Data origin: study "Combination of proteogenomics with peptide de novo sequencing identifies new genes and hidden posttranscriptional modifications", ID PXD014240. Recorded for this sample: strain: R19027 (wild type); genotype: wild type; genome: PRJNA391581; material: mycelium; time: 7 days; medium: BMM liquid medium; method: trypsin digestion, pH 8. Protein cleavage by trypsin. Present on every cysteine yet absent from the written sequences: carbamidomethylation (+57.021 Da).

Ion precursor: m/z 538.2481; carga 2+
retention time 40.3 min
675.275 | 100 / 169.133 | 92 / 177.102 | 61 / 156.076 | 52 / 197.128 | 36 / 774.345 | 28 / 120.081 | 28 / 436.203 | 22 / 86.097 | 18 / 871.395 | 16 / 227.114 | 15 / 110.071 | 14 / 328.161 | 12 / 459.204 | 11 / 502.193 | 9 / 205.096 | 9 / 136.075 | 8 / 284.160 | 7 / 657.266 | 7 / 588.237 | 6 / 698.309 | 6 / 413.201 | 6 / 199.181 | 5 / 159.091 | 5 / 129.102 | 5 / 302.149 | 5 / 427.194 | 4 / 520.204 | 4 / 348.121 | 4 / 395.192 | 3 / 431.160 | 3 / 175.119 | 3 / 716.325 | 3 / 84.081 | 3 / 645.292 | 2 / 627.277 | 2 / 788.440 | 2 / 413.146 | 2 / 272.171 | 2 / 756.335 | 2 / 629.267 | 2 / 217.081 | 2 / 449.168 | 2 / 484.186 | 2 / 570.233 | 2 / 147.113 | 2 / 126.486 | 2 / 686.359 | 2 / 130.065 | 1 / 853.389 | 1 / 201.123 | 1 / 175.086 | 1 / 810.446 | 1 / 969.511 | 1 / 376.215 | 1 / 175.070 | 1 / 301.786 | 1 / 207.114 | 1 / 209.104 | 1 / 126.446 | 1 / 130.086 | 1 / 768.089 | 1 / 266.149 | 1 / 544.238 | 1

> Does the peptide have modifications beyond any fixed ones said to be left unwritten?
Negative.

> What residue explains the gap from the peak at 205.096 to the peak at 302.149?
The gap amounts to 97.053; the matching residue is proline (P) at residue mass 97.053.

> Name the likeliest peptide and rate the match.
GFPVSEMTAH, probability 99%

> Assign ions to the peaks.
110.071 imm H | 120.081 imm F | 156.076 y1 | 169.133 internal-PV-CO | 177.102 a2 | 197.128 internal-PV | 205.096 b2 | 209.104 y2-H2O | 217.081 internal-SE | 227.114 y2 | 266.149 internal-PVS-H2O | 284.160 internal-PVS | 302.149 b3 | 328.161 y3 | 348.121 internal-SEM | 413.201 internal-PVSE | 427.194 y8-H2O^2 | 436.203 y8^2 | 449.168 internal-SEMT | 459.204 y4 | 544.238 internal-PVSEM | 570.233 y5-H2O | 588.237 y5 | 645.292 internal-PVSEMT | 657.266 y6-H2O | 675.275 y6 | 756.335 y7-H2O | 774.345 y7 | 853.389 y8-H2O | 871.395 y8

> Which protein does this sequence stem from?
Lincomycin-condensing protein lmbA (SMACR_04456, A0A8S8ZUP2), residues 168 to 177.